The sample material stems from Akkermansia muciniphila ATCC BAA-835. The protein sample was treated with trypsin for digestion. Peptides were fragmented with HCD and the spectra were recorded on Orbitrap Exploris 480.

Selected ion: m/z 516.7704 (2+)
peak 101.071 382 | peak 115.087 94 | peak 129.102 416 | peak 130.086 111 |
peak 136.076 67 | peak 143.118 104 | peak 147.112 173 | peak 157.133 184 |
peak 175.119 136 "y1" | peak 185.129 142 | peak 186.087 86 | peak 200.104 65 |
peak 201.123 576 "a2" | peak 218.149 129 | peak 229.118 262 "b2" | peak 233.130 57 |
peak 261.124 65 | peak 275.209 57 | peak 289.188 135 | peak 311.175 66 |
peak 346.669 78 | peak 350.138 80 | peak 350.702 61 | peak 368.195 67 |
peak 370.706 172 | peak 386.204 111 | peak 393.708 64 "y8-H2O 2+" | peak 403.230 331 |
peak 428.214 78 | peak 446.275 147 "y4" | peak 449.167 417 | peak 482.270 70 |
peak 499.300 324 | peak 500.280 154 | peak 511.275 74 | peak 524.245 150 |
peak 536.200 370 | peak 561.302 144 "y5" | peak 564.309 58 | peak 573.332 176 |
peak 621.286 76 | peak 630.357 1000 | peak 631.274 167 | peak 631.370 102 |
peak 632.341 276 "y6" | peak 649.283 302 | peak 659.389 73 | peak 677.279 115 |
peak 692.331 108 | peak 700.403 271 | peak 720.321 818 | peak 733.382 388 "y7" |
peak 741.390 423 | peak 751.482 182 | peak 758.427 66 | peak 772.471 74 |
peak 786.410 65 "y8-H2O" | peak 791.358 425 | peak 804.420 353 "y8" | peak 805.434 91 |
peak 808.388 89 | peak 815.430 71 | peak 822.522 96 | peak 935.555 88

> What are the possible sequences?
DLATADVATR
Reliability: 0.99
Also possible: nothing close

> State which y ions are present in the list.
y1, y4, y5, y6, y7 and y8.

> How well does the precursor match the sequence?
The calculated m/z is 516.7696, so the error is +1.5 ppm.

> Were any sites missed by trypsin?
Missed sites: 0.

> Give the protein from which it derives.
DNA primase (dnaG, B2UM01), residues 408 to 417.